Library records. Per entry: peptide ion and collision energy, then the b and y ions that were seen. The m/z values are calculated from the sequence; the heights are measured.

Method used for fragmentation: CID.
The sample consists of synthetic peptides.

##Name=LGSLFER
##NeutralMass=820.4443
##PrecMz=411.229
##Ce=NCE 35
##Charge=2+
Peak	mz	intensity	ion
1	171.113	30	b2
2	175.119	8	y1
3	258.145	19	b3
4	304.162	16	y2
5	326.177	17	y5^2+
6	371.229	18	b4
7	451.230	100	y3
8	518.297	5	b5
9	564.314	26	y4
10	647.340	4	b6
11	651.346	93	y5
12	708.367	53	y6
END

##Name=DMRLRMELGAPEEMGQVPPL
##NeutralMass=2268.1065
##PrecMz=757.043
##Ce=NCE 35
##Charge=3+
Peak	mz	intensity	ion
1	229.155	2	y2
2	326.207	17	y3
3	402.204	1	b6^2+
4	403.176	1	b3
5	425.276	1	y4
6	516.260	1	b4
7	523.268	1	b8^2+
8	551.778	1	b9^2+
9	553.334	1	y5
10	587.297	4	b10^2+
11	610.356	1	y6
12	635.823	1	b11^2+
13	672.361	1	b5
14	700.345	1	b12^2+
15	741.396	1	y7
16	764.866	1	b13^2+
17	803.401	1	b6
18	830.386	1	b14^2+
19	870.439	1	y8
20	877.434	1	y16^2+
21	922.926	5	b16^2+
22	932.444	1	b7
23	972.460	100	b17^2+
24	999.482	1	y9
25	1012.027	1	y18^2+
26	1020.987	3	b18^2+
27	1045.528	1	b8
28	1069.513	1	b19^2+
29	1077.547	1	y19^2+
30	1096.534	1	y10
31	1102.550	1	b9
32	1167.571	1	y11
33	1173.587	1	b10
34	1224.593	1	y12
35	1270.640	1	b11
36	1337.677	1	y13
37	1399.682	1	b12
38	1466.720	1	y14
39	1597.760	1	y15
END

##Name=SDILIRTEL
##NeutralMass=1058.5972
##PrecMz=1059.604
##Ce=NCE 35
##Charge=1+
Peak	mz	intensity	ion
1	316.150	1	b3
2	362.192	1	y3
3	429.234	3	b4
4	518.293	2	y4
5	542.318	2	b5
6	631.377	1	y5
7	698.420	7	b6
8	744.461	8	y6
9	799.467	2	b7
10	857.545	100	y7
11	928.510	12	b8
12	972.572	1	y8
END

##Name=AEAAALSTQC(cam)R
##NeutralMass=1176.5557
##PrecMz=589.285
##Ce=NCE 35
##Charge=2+
Peak	mz	intensity	ion
1	201.087	1	b2
2	326.148	9	y5^2+
3	335.150	1	y2
4	382.690	1	y6^2+
5	418.208	1	y7^2+
6	527.282	2	b6
7	553.767	1	y10^2+
8	614.314	16	b7
9	651.288	100	y5
10	715.362	6	b8
11	764.372	62	y6
12	835.409	39	y7
13	843.421	13	b9
14	906.446	13	y8
15	977.483	11	y9
16	1003.451	5	b10
17	1106.526	1	y10
END

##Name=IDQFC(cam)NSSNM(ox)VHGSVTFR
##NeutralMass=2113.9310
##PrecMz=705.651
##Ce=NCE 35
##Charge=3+
Peak	mz	intensity	ion
1	212.121	1	y3^2+
2	229.118	5	b2
3	305.171	1	y5^2+
4	322.187	2	y2
5	333.682	1	y6^2+
6	357.177	20	b3
7	402.212	10	y7^2+
8	423.235	4	y3
9	451.746	4	y8^2+
10	504.245	11	b4
11	522.303	3	y4
12	525.263	7	y9^2+
13	582.285	14	y10^2+
14	609.336	4	y5
15	625.801	30	y11^2+
16	664.276	21	b5
17	666.357	11	y6
18	669.317	42	y12^2+
19	726.338	45	y13^2+
20	778.319	6	b6
21	803.416	11	y7
22	806.354	100	y14^2+
23	865.351	11	b7
24	879.888	92	y15^2+
25	897.383	1	b16^2+
26	902.484	5	y8
27	943.917	22	y16^2+
28	952.383	1	b8
29	970.917	1	b17^2+
30	1066.426	2	b9
31	1163.563	2	y10
END

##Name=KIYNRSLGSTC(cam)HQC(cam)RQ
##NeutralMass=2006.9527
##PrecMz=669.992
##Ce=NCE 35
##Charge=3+
Peak	mz	intensity	ion
1	232.108	1	y3^2+
2	242.186	2	b2
3	260.150	2	b4^2+
4	296.137	1	y4^2+
5	303.178	2	y2
6	338.200	1	b5^2+
7	364.666	6	y5^2+
8	381.716	1	b6^2+
9	405.250	6	b3
10	438.259	3	b7^2+
11	444.682	10	y6^2+
12	463.208	10	y3
13	466.769	1	b8^2+
14	495.206	8	y7^2+
15	510.285	2	b9^2+
16	519.293	7	b4
17	538.722	9	y8^2+
18	567.232	10	y9^2+
19	591.267	30	y4
20	640.824	12	b11^2+
21	675.394	1	b5
22	709.354	12	b12^2+
23	728.326	16	y5
24	745.341	4	y12^2+
25	762.426	1	b6
26	773.383	21	b13^2+
27	802.362	22	y13^2+
28	853.398	4	b14^2+
29	875.510	28	b7
30	883.894	92	y14^2+
31	888.356	68	y6
32	931.449	100	b15^2+
33	932.531	25	b8
34	940.436	69	y15^2+
35	989.404	4	y7
36	1019.563	1	b9
37	1076.436	2	y8
38	1120.611	4	b10
39	1133.458	2	y9
40	1246.542	1	y10
41	1333.574	1	y11
END

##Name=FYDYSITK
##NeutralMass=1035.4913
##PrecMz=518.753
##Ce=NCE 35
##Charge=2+
Peak	mz	intensity	ion
1	147.113	1	y1
2	248.160	1	y2
3	311.139	18	b2
4	361.245	1	y3
5	363.687	1	y6^2+
6	426.166	8	b3
7	445.219	1	y7^2+
8	448.277	4	y4
9	589.229	1	b4
10	611.340	12	y5
11	676.261	1	b5
12	726.367	100	y6
13	789.345	1	b6
14	889.430	11	y7
15	890.393	4	b7
END

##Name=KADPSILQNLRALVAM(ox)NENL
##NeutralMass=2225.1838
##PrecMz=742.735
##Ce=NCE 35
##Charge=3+
Peak	mz	intensity	ion
1	246.145	2	y2
2	250.129	1	b5^2+
3	315.166	3	b3
4	363.213	1	b7^2+
5	375.187	1	y3
6	412.219	1	b4
7	427.243	1	b8^2+
8	484.264	1	b9^2+
9	489.230	3	y4
10	499.251	1	b5
11	540.806	1	b10^2+
12	612.335	2	b6
13	618.857	7	b11^2+
14	630.342	1	y11^2+
15	636.266	5	y5
16	654.375	4	b12^2+
17	687.364	1	y12^2+
18	707.303	21	y6
19	710.917	32	b13^2+
20	725.419	2	b7
21	760.451	100	b14^2+
22	795.970	27	b15^2+
23	806.371	6	y7
24	853.478	1	b8
25	864.477	1	y15^2+
26	869.488	28	b16^2+
27	919.455	1	y8
28	926.509	7	b17^2+
29	956.520	2	y17^2+
30	967.521	1	b9
31	991.030	37	b18^2+
32	1014.033	1	y18^2+
33	1049.552	17	y19^2+
34	1080.605	1	b10
35	1146.594	1	y10
36	1236.706	1	b11
37	1259.678	1	y11
38	1307.743	1	b12
39	1373.721	1	y12
40	1420.827	1	b13
41	1501.779	1	y13
42	1614.863	1	y14
END

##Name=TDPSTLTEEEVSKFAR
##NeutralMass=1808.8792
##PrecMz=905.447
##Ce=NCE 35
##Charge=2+
Peak	mz	intensity	ion
1	314.135	1	b3
2	393.224	1	y3
3	401.167	1	b4
4	483.256	1	y8^2+
5	502.214	1	b5
6	521.319	1	y4
7	547.777	1	y9^2+
8	598.301	1	y10^2+
9	608.352	4	y5
10	615.298	1	b6
11	654.843	1	y11^2+
12	705.367	2	y12^2+
13	707.420	3	y6
14	709.338	1	b13^2+
15	716.346	1	b7
16	748.883	1	y13^2+
17	782.872	2	b14^2+
18	797.410	100	y14^2+
19	818.391	1	b15^2+
20	836.462	3	y7
21	845.389	2	b8
22	854.923	2	y15^2+
23	965.505	5	y8
24	974.431	1	b9
25	1094.548	4	y9
26	1103.474	1	b10
27	1195.595	9	y10
28	1202.542	2	b11
29	1289.574	1	b12
30	1308.679	3	y11
31	1409.727	1	y12
32	1417.669	1	b13
33	1496.759	1	y13
34	1564.738	1	b14
35	1593.812	1	y14
36	1635.775	1	b15
END

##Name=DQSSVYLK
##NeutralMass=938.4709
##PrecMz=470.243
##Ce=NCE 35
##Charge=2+
Peak	mz	intensity	ion
1	147.113	3	y1
2	244.093	37	b2
3	260.197	4	y2
4	305.184	1	y5^2+
5	331.125	5	b3
6	348.700	1	y6^2+
7	412.729	2	y7^2+
8	418.157	1	b4
9	423.260	9	y3
10	517.225	1	b5
11	522.329	4	y4
12	609.361	17	y5
13	680.289	2	b6
14	696.393	100	y6
15	793.373	4	b7
16	824.451	1	y7
END

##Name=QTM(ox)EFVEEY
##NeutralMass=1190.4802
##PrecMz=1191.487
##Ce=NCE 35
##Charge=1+
Peak	mz	intensity	ion
1	377.149	3	b3
2	440.166	2	y3
3	506.192	8	b4
4	539.235	2	y4
5	653.260	15	b5
6	686.303	2	y5
7	752.328	35	b6
8	815.346	6	y6
9	881.371	39	b7
10	962.381	7	y7
11	1010.414	100	b8
12	1063.429	2	y8
END

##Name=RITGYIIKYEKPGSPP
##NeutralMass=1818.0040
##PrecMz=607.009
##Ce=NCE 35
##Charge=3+
Peak	mz	intensity	ion
1	186.124	4	b3^2+
2	213.123	5	y2
3	270.192	3	b2
4	296.166	1	b5^2+
5	300.155	4	y3
6	352.708	1	b6^2+
7	356.187	2	y7^2+
8	357.177	1	y4
9	371.240	1	b3
10	409.250	1	b7^2+
11	428.262	1	b4
12	437.719	1	y8^2+
13	454.230	3	y5
14	473.298	1	b8^2+
15	501.766	6	y9^2+
16	554.829	13	b9^2+
17	582.325	6	y6
18	591.325	8	b5
19	619.351	2	b10^2+
20	683.398	6	b11^2+
21	696.382	2	y12^2+
22	704.409	24	b6
23	711.367	6	y7
24	724.893	1	y13^2+
25	731.924	2	b12^2+
26	760.435	57	b13^2+
27	775.417	2	y14^2+
28	803.951	32	b14^2+
29	817.493	100	b7
30	852.478	13	b15^2+
31	874.430	14	y8
32	945.588	3	b8
33	1002.525	4	y9
34	1108.651	1	b9
35	1115.609	1	y10
END

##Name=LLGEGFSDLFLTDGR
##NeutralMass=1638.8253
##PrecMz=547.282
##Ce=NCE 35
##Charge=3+
Peak	mz	intensity	ion
1	175.119	6	y1
2	224.611	1	y4^2+
3	227.175	68	b2
4	232.140	18	y2
5	281.153	3	y5^2+
6	284.197	11	b3
7	347.167	18	y3
8	354.687	7	y6^2+
9	411.229	6	y7^2+
10	413.239	18	b4
11	448.215	34	y4
12	468.743	16	y8^2+
13	470.261	27	b5
14	512.259	30	y9^2+
15	561.299	36	y5
16	614.304	8	y11^2+
17	617.329	11	b6
18	678.825	3	y12^2+
19	704.361	5	b7
20	707.336	58	y13^2+
21	708.367	100	y6
22	763.878	2	y14^2+
23	819.388	35	b8
24	821.452	33	y7
25	932.472	49	b9
26	936.479	1	y8
27	1023.511	1	y9
28	1079.541	19	b10
29	1192.625	1	b11
END